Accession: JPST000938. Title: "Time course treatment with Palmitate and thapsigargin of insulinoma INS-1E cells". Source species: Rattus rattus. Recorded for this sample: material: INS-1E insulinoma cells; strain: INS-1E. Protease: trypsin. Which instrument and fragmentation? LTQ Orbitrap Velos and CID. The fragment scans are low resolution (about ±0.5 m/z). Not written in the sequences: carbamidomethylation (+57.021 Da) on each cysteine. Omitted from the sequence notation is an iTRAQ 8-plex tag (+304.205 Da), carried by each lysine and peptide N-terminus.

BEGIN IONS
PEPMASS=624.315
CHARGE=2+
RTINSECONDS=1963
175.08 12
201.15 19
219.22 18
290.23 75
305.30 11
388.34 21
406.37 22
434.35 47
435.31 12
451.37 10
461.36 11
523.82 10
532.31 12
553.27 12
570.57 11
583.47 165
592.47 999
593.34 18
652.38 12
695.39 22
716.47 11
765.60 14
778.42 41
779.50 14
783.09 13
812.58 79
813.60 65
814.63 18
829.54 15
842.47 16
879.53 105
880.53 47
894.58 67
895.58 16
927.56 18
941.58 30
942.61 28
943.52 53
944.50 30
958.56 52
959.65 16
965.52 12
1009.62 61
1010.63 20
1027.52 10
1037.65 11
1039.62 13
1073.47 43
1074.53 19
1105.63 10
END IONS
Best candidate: TM(+15.99)YLEDR (fairly confident, 90%)
Modified residues: oxidation on M2
Elemental formula: C46[13C]7H86N13[15N]O18S
Matched intensity: 11%
Backbone bonds with an ion: 5 of 6
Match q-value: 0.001
Neutral mass: 1246.615 Da
Order not shown by the fragments: Y3-L4
Labelled peaks:
290.23  y2
406.37  b1
695.39  y5
829.54  b4
958.56  b5
959.65  b5 M+1
1073.47  b6
1074.53  b6 M+1